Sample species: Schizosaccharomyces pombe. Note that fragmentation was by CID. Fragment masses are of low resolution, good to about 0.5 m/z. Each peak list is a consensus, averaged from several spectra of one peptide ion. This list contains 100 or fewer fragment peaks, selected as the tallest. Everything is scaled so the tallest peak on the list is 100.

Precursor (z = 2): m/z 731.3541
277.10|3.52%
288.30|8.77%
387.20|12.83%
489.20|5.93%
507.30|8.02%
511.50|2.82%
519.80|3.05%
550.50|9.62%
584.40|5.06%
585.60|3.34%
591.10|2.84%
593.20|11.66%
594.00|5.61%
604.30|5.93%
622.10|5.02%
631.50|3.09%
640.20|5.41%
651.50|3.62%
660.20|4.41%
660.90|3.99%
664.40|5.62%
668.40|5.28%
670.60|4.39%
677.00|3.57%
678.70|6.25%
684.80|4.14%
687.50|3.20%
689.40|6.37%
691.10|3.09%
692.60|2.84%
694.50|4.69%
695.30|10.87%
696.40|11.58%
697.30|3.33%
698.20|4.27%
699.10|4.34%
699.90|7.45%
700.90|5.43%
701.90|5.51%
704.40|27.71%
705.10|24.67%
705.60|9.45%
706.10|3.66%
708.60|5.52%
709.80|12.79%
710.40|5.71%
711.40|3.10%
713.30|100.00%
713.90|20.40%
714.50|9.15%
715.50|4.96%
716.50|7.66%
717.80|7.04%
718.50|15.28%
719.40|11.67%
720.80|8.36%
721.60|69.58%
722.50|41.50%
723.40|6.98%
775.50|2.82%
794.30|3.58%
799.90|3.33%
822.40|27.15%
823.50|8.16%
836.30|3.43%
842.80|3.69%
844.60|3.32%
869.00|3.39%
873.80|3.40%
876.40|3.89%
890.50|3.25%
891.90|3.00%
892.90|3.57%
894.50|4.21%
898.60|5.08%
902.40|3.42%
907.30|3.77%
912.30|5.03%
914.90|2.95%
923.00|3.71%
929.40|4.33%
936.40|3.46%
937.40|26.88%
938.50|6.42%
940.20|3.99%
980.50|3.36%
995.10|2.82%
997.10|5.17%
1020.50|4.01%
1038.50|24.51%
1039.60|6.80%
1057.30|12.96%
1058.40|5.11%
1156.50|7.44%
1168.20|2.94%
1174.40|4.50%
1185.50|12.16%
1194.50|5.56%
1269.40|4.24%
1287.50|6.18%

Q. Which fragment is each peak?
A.
- 277.10: b2
- 288.30: y2
- 387.20: y3
- 507.30: b4-H2O
- 550.50: y4
- 593.20: y10(2+)
- 640.20: b5
- 664.40: y5
- 704.40: y6-NH3
- 713.30: a6
- 721.60: y6
- 822.40: y7
- 823.50: y7 iso1
- 912.30: b8
- 937.40: y8
- 938.50: y8 iso1
- 1020.50: y9-H2O
- 1038.50: y9
- 1039.60: y9 iso1
- 1057.30: b9-H2O
- 1156.50: b10-H2O
- 1174.40: b10
- 1185.50: y10
- 1287.50: b11

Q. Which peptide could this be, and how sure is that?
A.
  EFFTDTGNYVLR (0.99)

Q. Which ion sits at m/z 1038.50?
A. mz=1038.50; ion=y9; description=the last 9 residues (TDTGNYVLR), charge 1+

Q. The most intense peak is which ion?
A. That's a6 at m/z 713.30, in other words the first 6 residues (EFFTDT), charge 1+, minus CO.

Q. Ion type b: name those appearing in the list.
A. b2, b5, b8, b10 and b11.